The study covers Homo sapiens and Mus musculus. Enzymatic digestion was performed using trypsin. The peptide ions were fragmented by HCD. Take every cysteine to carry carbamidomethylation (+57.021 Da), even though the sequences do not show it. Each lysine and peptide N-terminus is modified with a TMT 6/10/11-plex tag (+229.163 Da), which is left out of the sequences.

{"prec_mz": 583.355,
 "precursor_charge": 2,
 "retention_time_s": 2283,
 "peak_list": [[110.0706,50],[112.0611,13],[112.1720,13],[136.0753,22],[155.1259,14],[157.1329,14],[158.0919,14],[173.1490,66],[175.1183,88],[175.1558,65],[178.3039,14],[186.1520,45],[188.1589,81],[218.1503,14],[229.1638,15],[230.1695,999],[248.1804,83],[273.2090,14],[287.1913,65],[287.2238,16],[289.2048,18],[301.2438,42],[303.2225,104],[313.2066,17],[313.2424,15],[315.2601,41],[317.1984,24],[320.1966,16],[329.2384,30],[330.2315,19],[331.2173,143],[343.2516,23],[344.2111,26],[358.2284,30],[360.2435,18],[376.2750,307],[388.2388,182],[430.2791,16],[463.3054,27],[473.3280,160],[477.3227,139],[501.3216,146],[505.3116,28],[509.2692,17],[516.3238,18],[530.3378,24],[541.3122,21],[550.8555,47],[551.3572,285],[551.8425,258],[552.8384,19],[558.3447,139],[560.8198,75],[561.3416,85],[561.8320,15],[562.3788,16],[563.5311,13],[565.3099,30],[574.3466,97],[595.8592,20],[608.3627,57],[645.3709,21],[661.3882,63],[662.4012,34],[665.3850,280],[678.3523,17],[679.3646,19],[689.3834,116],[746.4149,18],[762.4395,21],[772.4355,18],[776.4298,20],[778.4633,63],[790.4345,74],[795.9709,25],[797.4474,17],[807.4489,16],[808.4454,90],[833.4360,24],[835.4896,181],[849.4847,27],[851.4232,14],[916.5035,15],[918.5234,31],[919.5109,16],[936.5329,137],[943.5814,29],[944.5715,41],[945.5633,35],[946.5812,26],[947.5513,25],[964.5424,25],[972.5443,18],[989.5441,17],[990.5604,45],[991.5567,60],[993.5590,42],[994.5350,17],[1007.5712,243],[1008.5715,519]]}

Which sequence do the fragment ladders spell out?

Charge 2+ and m/z 583.355 put the neutral mass of the precursor at 1164.695 Da.

For the y series, read from the C-terminus and start from water plus a proton (19.018):
y1 376.2750: +357.2572 = K(+229.16)
y2 477.3227: +101.0477 = T
y3 608.3627: +131.0400 = M
y4 665.3850: +57.0223 = G
y5 778.4633: +113.0783 = L/I
y6 835.4896: +57.0263 = G
Step from the final y ion to the whole peptide (MH+): 330.21 = T with the terminal +229.16

b series from the N-terminal end, starting value H+ (1.007):
b1 331.2173: +330.2100 = T with the terminal +229.16
b2 388.2388: +57.0215 = G
b3 501.3216: +113.0828 = L/I
b4 558.3447: +57.0231 = G
b5 689.3834: +131.0387 = M
b6 790.4345: +101.0511 = T
From the last b ion to the whole peptide (MH+ - H2O): 357.26 = K(+229.16)

The match is the peptide TGIGMTK. Its calculated mass is 1164.694 Da. The steps do not tell L from I, so the letters chosen there are not shown by the ladders.

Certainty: 99%
Peak assignments:
  230.1695 intact tag
  376.2750 y1
  665.3850 y4
  388.2388 b2
  835.4896 y6
  473.3280 a3
  501.3216 b3
  331.2173 b1
  558.3447 b4
  477.3227 y2
  689.3834 b5
  303.2225 a1
  574.3466 parent-H2O++
  790.4345 b6
  661.3882 a5
  778.4633 y5
  608.3627 y3
  762.4395 a6
  360.2435 a2